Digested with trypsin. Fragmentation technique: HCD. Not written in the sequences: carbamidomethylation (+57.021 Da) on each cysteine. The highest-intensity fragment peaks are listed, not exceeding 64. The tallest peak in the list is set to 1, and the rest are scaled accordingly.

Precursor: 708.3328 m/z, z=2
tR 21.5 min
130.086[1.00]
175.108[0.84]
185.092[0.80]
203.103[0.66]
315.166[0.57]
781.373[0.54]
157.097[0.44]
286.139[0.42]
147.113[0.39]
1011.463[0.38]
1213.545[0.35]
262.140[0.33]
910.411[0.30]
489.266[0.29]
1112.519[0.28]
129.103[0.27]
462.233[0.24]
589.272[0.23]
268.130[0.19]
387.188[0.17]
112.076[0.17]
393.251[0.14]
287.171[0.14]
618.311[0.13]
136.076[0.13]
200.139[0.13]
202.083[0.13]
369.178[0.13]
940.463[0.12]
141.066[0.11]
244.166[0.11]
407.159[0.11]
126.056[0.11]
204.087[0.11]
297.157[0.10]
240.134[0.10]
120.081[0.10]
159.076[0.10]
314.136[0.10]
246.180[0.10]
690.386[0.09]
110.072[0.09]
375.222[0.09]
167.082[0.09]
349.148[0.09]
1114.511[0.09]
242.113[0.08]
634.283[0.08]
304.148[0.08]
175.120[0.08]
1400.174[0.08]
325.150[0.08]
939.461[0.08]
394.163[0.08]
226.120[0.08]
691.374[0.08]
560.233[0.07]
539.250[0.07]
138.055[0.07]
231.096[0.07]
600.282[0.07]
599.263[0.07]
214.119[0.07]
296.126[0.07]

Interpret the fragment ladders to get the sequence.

Precursor m/z 708.3328, charge 2+, neutral mass 1414.651 Da.

y ladder as read from the C-terminus, with water plus a proton (19.018) as the base:
y1 147.113: +128.095 = K
y2 262.140: +115.027 = D
y3 375.222: +113.082 = L/I
y4 489.266: +114.044 = N
y5 618.311: +129.045 = E
y6 781.373: +163.062 = Y
y7 910.411: +129.038 = E
y8 1011.463: +101.052 = T
y9 1112.519: +101.056 = T
Intact peptide (MH+) less the final y ion: 303.14 = a gap (could be M(+15.99) + R, in either order)

b-ion ladder, read starting at the N-terminus, from a single proton (1.007):
b2 203.103: +202.096 = a gap (could be A + M, or T + T, in either order)
b3 304.148: +101.045 = T

Reading, N- to C-terminus: [202.096]TTTEYENLDK (unresolved stretches are given as masses). Mass does not tell L from I, so L stands for either.

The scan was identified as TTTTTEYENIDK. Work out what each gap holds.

TT accounts for the 202.096 gap (calc. 202.095).
The peptide's calculated mass is 1414.646 Da.

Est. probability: 0.99
Peak labels: 129.103 -> y1-H2O | 130.086 -> y1-NH3 | 136.076 -> immonium Y | 147.113 -> y1 | 175.108 -> a2 | 185.092 -> b2-H2O | 203.103 -> b2 | 231.096 -> internal TE | 262.140 -> y2 | 286.139 -> b3-H2O | 304.148 -> b3 | 375.222 -> y3 | 387.188 -> b4-H2O | 394.163 -> internal TEY | 407.159 -> internal YEN | 489.266 -> y4 | 618.311 -> y5 | 781.373 -> y6 | 910.411 -> y7 | 1011.463 -> y8 | 1112.519 -> y9 | 1213.545 -> y10